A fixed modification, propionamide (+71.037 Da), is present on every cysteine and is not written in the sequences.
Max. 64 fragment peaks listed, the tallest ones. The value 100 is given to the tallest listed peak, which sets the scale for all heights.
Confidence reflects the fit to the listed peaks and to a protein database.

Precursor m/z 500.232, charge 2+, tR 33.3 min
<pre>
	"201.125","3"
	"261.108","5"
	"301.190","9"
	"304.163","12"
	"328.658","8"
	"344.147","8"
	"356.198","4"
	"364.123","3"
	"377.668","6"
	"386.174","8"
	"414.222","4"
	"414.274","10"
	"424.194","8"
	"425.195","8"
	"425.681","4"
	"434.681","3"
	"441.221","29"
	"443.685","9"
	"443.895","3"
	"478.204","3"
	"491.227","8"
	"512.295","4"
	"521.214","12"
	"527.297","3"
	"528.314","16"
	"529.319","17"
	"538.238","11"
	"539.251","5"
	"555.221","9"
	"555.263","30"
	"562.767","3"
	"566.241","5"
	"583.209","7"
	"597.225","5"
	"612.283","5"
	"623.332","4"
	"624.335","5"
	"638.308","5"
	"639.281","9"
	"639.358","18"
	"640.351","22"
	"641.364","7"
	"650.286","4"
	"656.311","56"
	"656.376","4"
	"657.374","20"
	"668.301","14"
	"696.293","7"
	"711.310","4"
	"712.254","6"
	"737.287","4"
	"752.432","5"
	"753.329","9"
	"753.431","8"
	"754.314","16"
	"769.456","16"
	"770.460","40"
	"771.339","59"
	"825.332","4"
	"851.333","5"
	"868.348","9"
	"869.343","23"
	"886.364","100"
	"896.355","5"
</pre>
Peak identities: 304.163 y2, 441.221 y3, 555.263 y4, 656.311 y5, 328.658 y5^2, 771.339 y6, 386.174 y6^2, 886.364 y7, 443.685 y7^2, 344.147 b3, 696.293 b6, 825.332 b7, 424.194 y3-NH3, 538.238 y4-NH3, 638.308 y5-H2O, 639.281 y5-NH3, 753.329 y6-H2O, 754.314 y6-NH3, 868.348 y7-H2O, 869.343 y7-NH3, 434.681 y7-H2O^2, 201.125 a2, 668.301 a6, 491.227 precursor-H2O^2
Possible sequences:
  LDDTNHER	99%
Elemental formula: C39H62N14O17
Calculated monoisotopic mass: 998.4417 Da
Intensity explained: 58%
Backbone bonds with an ion: 7 of 7
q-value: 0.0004
Peptide ends: one end was not made by the enzyme
Order not fixed by the main ion series: none

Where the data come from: Organism: Homo sapiens. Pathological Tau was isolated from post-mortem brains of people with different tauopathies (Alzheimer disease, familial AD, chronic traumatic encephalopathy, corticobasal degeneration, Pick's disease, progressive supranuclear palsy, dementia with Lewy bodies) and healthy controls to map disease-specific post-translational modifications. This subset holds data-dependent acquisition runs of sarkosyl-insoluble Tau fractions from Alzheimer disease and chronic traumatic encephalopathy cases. Protein cleavage by trypsin. Acquired on timsTOF Pro.